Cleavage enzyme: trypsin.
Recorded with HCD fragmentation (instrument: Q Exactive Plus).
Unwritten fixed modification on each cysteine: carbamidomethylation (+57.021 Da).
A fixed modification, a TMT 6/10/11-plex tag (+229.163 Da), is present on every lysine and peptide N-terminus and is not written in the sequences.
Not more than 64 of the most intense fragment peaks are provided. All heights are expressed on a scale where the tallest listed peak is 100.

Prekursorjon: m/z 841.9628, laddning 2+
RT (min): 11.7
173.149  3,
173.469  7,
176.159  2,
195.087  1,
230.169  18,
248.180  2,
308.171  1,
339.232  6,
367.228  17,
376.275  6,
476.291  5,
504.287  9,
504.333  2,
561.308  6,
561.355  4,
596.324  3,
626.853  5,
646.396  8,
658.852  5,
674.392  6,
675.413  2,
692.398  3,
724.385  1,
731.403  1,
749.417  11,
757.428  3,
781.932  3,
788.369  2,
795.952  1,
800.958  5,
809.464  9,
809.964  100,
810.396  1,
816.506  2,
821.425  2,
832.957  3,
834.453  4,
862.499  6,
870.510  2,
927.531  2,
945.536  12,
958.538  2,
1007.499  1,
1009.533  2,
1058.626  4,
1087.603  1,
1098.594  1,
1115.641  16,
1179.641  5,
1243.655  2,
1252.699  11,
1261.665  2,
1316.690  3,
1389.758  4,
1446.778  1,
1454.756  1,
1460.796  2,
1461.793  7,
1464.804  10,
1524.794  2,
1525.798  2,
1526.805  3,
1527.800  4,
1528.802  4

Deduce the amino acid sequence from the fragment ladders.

The uncharged mass of the precursor at m/z 841.9628 (2+) is 1681.911 Da.

The y series goes from the C-terminus, and its starting value is water plus a proton (19.018):
y1 376.275: +357.257 = K(+229.16)
y2 504.333: +128.058 = Q
y3 561.355: +57.022 = G
y4 692.398: +131.043 = M
y5 749.417: +57.019 = G
y6 862.499: +113.082 = L/I
y7 1009.533: +147.034 = M(+15.99)
y9 1179.641: +170.108 = a mass that would fit A + V, or G + L/I
y10 1316.690: +137.049 = H
Mass difference, last y ion to MH+: 366.23 = H with the terminal +229.16

Start at 1.007 (a proton) and follow the b series from the N-terminus:
b1 367.228: +366.221 = H with the terminal +229.16
b2 504.287: +137.059 = H
b3 561.308: +57.021 = G
b4 674.392: +113.084 = L/I
b5 821.425: +147.033 = M(+15.99)

Peptide: HHGIM(ox)IGMGQK | calculated mass: 1681.916 Da. Caveat: nothing in these steps tells L from I.

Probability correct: 0.99
Annotated peaks: 230.169 is cleaved tag, 308.171 is int HGI, 339.232 is a(1), 367.228 is b(1), 376.275 is y(1), 476.291 is a(2), 504.287 is b(2), 504.333 is y(2), 561.308 is b(3), 561.355 is y(3), 626.853 is y(10)-CH4SO^2, 646.396 is a(4), 658.852 is y(10)^2, 674.392 is b(4), 692.398 is y(4), 749.417 is y(5), 757.428 is b(5)-CH4SO, 809.964 is prec-CH4SO^2, 821.425 is b(5), 832.957 is prec-H2O^2, 862.499 is y(6), 870.510 is b(6)-CH4SO, 927.531 is b(7)-CH4SO, 945.536 is y(7)-CH4SO, 1009.533 is y(7), 1058.626 is y(8)-CH4SO, 1115.641 is y(9)-CH4SO, 1179.641 is y(9), 1243.655 is b(10)-CH4SO, 1252.699 is y(10)-CH4SO, 1316.690 is y(10)